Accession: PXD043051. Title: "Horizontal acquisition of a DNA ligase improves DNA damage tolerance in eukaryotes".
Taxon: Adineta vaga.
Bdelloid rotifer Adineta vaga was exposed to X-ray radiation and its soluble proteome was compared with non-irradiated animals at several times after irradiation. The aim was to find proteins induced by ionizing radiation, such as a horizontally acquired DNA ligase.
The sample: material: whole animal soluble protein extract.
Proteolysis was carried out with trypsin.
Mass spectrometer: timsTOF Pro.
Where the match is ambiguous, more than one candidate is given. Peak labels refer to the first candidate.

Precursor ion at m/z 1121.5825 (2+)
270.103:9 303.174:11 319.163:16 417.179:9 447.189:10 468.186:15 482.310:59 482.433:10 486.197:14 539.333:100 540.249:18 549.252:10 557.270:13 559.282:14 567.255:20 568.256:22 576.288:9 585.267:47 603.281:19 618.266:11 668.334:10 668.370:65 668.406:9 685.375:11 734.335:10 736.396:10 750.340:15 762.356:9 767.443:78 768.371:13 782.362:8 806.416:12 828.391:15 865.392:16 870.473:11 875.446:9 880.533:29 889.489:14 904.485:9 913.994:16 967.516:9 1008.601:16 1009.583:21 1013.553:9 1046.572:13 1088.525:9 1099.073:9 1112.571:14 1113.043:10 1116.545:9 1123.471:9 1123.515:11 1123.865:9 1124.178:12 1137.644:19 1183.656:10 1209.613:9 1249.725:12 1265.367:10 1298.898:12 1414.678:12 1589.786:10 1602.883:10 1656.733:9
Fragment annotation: 482.310 (y4), 539.333 (y5), 668.370 (y6), 767.443 (y7), 880.533 (y8), 1008.601 (y9), 1249.725 (y11), 417.179 (b3), 603.281 (b5), 750.340 (b6), 904.485 (y16-18(2+)), 486.197 (b4-18), 585.267 (b5-18), 1088.525 (b9-18), 1112.571 (precursor-18(2+))
Candidates, best first:
- EWTSVFDQLQQIVEGPPLR | very high
Modified residues: none
Backbone bonds with an ion: 10 of 18
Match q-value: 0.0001